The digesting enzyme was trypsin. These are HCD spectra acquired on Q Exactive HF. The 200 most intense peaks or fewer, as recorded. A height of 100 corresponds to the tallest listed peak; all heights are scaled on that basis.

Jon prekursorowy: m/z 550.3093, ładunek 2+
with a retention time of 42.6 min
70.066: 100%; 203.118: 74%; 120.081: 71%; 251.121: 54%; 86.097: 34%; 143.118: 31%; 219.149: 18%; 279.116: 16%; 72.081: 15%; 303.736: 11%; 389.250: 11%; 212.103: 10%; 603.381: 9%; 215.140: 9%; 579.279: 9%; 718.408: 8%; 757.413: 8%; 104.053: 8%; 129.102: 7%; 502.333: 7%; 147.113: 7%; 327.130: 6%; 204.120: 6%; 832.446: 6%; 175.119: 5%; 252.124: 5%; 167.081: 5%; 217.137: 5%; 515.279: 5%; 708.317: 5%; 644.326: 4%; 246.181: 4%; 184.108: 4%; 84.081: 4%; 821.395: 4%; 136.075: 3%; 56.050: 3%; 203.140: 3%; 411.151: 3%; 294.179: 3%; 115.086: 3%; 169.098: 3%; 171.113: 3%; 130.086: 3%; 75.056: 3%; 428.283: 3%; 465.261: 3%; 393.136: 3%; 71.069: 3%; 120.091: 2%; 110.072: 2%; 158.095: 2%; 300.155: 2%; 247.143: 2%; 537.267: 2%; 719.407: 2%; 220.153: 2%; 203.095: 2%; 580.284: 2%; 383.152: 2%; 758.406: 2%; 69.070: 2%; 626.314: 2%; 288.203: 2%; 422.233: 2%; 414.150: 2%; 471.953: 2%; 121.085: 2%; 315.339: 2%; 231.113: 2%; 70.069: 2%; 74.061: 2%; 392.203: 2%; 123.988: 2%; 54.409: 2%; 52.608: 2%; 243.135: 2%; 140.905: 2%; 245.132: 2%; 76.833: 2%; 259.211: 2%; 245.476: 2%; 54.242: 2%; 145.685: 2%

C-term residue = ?
Arginine (R).

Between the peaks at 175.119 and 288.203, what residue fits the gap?
Spacing 113.084 -> leucine or isoleucine (L/I), residue mass 113.084.

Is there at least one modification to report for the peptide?
No modification to report.

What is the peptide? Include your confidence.
GIPNDTITLR - high, 99%

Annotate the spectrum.
70.066 is immonium P, 71.069 is immonium P iso1, 74.061 is immonium T, 86.097 is immonium L/I, 143.118 is a2, 171.113 is b2, 175.119 is y1, 288.203 is y2, 327.130 is internal PND, 389.250 is y3, 502.333 is y4, 603.381 is y5, 718.408 is y6, 719.407 is y6 iso1, 832.446 is y7

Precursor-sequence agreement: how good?
Error +0.7 ppm vs. calculated m/z 550.3089.